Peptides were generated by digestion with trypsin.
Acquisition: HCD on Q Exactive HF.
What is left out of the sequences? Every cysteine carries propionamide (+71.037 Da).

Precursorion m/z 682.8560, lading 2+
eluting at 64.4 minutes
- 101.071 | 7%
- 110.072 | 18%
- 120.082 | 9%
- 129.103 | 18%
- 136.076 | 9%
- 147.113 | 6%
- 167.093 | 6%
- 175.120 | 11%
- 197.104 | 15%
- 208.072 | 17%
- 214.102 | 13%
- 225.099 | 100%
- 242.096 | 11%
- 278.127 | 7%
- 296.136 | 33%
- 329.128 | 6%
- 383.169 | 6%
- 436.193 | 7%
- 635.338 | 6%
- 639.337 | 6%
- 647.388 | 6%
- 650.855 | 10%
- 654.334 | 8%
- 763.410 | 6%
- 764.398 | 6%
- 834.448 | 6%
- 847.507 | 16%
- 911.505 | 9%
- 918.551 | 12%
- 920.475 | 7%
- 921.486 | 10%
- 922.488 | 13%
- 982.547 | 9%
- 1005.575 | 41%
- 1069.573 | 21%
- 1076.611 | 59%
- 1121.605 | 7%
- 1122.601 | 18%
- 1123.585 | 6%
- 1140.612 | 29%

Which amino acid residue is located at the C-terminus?
Arginine, R.

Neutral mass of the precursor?
Taking the proton mass 1.00728 off the m/z and then multiplying by 2 gives 1363.697 Da.

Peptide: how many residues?
A total of 12 residues.

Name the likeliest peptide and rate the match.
{"SHASASLYLLM(+15.99)R": "confident, 99%"}

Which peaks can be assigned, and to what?
H immonium (110.072) | Y immonium (136.076) | y1 (175.120) | a2 (197.104) | b2 (225.099) | b3-H2O (278.127) | b3 (296.136) | b4 (383.169) | b5-H2O (436.193) | y11^2 (639.337) | y5-CH4SO (647.388) | prec-CH4SO^2 (650.855) | y7-CH4SO (847.507) | y7 (911.505) | y8 (982.547) | y9-CH4SO (1005.575) | y9 (1069.573) | y10-CH4SO (1076.611) | y10-H2O (1122.601) | y10-NH3 (1123.585) | y10 (1140.612)

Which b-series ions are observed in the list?
b2, b3 and b4.